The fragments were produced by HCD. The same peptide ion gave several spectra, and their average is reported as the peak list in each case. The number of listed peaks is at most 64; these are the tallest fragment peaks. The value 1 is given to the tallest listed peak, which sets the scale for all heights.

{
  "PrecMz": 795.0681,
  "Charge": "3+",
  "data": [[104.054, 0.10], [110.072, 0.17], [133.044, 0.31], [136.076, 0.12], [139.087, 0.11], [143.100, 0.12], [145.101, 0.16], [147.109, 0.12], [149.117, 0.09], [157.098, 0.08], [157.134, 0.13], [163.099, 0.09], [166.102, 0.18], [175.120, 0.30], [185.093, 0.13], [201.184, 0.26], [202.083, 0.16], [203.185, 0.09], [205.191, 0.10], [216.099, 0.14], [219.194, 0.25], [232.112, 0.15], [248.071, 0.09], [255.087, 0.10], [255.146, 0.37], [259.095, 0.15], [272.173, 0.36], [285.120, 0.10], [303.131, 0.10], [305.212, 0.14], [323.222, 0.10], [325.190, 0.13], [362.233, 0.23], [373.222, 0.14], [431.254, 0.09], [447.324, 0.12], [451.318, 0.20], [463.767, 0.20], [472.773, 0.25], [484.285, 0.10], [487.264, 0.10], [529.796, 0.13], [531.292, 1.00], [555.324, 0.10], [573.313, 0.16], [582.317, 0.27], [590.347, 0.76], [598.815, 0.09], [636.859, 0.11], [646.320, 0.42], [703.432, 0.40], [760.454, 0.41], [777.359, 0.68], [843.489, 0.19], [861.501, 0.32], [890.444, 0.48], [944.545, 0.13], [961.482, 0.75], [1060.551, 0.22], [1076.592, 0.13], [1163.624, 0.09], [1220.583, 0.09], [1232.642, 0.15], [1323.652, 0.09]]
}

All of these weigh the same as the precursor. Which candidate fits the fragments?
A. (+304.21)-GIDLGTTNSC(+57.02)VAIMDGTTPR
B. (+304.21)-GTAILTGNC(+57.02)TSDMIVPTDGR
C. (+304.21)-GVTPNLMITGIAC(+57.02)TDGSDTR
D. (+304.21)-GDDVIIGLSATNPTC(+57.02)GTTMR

(A)
Matched b and y fragment ions: 18 for A, 3 for B, 2 for C and 2 for D.

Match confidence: 99%
Explained peaks:
175.120,y1
272.173,y2
373.222,y3
531.292,y5
646.320,y6
777.359,y7
890.444,y8
961.482,y9
1060.551,y10
1220.583,y11
362.233,b1
590.347,b3
703.432,b4
760.454,b5
861.501,b6
1076.592,b8
1163.624,b9
1323.652,b10
255.146,y2-NH3
843.489,b6-H2O
944.545,b7-H2O
447.324,a2
202.083,int(NS)
216.099,int(TN)
248.071,int(SC(+57.02))
285.120,int(TNS-H2O)
303.131,int(TNS)
104.054,M immonium
133.044,C(cam) immonium
305.212,tag ion